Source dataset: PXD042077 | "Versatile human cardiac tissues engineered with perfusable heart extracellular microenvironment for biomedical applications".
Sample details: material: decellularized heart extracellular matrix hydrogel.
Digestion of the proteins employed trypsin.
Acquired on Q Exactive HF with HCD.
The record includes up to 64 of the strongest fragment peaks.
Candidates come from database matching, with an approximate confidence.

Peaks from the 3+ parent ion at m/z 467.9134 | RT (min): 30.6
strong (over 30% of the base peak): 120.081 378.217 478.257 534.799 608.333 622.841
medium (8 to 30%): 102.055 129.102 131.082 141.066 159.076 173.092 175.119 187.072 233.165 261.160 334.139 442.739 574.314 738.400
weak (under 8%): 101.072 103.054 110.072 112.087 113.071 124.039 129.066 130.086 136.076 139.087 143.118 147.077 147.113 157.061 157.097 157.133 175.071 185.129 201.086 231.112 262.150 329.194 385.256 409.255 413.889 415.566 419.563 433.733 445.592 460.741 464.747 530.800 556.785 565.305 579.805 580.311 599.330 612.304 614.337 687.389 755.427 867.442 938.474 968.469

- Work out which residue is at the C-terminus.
  Arginine (R)

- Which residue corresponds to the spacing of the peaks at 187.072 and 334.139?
  The gap amounts to 147.067; the matching residue is phenylalanine (F) at residue mass 147.068.

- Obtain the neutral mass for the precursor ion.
  By the relation M = (m/z − 1.00728) × 3, M is 1400.718 Da.

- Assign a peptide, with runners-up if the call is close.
  GEFLAEGGGVRGPR
How sure: 0.99

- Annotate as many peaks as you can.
  478.257 = y10++ | 120.081 = Imm-F | 534.799 = y11++ | 608.333 = y12++ | 378.217 = y8++ | 159.076 = a2 | 187.072 = b2 | 233.165 = internal FL-CO | 442.739 = y9++ | 175.119 = y1 | 129.102 = internal GV-CO | 102.055 = Imm-E | 738.400 = y8-NH3 | 334.139 = b3 | 173.092 = internal AE-CO | 261.160 = internal FL | 329.194 = y3 | 201.086 = internal AE | 112.087 = Imm-R-NH3 | 867.442 = y9-NH3 | 433.733 = y9-H2O++ | 157.133 = internal LA-CO | 938.474 = y10-NH3 | 185.129 = internal LA | 157.097 = internal GV | 599.330 = y12-H2O++ | 755.427 = y8

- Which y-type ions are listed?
  y1, y3, y8, y9, y10, y11 and y12.